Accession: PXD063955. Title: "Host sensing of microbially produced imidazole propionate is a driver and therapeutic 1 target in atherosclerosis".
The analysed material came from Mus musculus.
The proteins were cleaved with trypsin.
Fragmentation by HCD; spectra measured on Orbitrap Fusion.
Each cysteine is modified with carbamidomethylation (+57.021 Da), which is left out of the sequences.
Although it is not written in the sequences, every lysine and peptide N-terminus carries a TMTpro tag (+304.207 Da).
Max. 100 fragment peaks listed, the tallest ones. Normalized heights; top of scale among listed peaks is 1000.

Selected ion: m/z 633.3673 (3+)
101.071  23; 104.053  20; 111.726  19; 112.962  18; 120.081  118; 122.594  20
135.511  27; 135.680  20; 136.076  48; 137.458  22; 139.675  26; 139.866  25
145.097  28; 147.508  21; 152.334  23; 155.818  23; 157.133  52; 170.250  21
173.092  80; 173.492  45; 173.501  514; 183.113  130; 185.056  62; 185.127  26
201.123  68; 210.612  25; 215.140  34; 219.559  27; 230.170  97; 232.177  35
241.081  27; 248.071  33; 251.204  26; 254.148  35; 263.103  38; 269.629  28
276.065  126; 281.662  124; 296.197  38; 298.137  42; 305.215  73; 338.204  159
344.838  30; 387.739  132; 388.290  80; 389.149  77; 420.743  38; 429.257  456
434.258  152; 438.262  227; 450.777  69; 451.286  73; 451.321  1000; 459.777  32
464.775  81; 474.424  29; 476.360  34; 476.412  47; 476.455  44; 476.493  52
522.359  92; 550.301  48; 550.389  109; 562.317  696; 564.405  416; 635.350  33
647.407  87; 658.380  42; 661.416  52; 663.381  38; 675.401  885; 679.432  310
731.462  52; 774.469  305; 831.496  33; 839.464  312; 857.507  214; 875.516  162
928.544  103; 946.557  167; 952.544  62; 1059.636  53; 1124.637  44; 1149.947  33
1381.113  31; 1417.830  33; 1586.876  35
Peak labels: y1 = 451.321, y2 = 564.405, y3 = 679.432, y4 = 839.464, y5 = 952.544, y7 = 1124.637, b1 = 434.258, b2 = 562.317, b3 = 675.401, b4 = 774.469, b5 = 875.516, b6 = 946.557, b7 = 1059.636, y3-H2O = 661.416, b3-NH3 = 658.380, b5-H2O = 857.507, b6-H2O = 928.544, a3 = 647.407, internal TA-CO = 145.097, internal AL-CO = 157.133, internal TA = 173.092, internal VT-H2O = 183.113, internal AL = 185.127, internal VT = 201.123, internal CD-CO = 248.071, internal CD = 276.065, internal LCD = 389.149, imm Q = 101.071, intact tag = 305.215
Rank 1: EQLVTALCDIK - 0.99
Chemical formula: C71[13C]14H146N16[15N]4O25S
Calculated monoisotopic mass: 1897.0840 Da
Error: -2.1 ppm
Backbone bonds with an ion: 10 of 10
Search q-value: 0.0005
Peptide ends: one end was not made by the enzyme
Order not fixed by the main ion series: none